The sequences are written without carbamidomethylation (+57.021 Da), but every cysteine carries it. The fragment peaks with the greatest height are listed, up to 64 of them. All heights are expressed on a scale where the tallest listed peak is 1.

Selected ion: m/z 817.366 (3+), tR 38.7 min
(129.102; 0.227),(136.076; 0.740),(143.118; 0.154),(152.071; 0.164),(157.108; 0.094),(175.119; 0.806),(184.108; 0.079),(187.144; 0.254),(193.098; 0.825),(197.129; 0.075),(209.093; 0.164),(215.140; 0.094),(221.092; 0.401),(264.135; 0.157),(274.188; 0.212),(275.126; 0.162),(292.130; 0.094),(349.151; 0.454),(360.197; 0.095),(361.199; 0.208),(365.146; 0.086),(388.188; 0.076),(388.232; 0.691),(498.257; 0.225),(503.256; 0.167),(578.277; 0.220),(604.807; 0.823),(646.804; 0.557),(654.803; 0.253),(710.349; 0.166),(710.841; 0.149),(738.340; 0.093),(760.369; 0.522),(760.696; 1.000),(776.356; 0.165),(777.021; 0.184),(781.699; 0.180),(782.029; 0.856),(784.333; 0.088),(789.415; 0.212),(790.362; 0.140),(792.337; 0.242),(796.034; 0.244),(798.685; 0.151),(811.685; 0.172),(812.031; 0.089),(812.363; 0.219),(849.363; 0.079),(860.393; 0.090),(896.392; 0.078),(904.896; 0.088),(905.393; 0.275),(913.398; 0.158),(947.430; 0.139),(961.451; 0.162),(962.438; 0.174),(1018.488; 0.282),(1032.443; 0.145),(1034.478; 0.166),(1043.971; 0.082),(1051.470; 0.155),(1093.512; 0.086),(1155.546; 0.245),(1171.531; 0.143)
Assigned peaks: y_1+ +R 175.119 | y_2+ +W 361.199 | y_3+ +H 498.257 | y_5+ +YK 789.415 | y_8+ +GGD 1018.488 | y_9+ +H 1155.546 | y_9++ 578.277 | y_10++ +H[Oxidation] 654.803 | y_12++ +CD 792.337 | y_14++ +LE 913.398 | y_16++ +YI 1051.470 | b_2+ +GY 221.092 | b_3+ +Q 349.151 | y_1-H2O+ 157.108 | a_2+ 193.098 | prec-NH3+++ 811.685 | imm(Y) 136.076
Rank 1: GYQYILECDH[Oxidation]HGGDYKHWR (0.70)
Measured neutral mass: 2449.076 Da

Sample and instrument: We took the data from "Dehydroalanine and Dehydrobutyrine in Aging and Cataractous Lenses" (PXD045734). The biological source of the sample is Homo sapiens. Conditions of this sample: material: lens fiber cells; extract: urea-insoluble fraction; lens region: cortex. Protease: trypsin. Peptides were fragmented with HCD and the spectra were recorded on Q Exactive.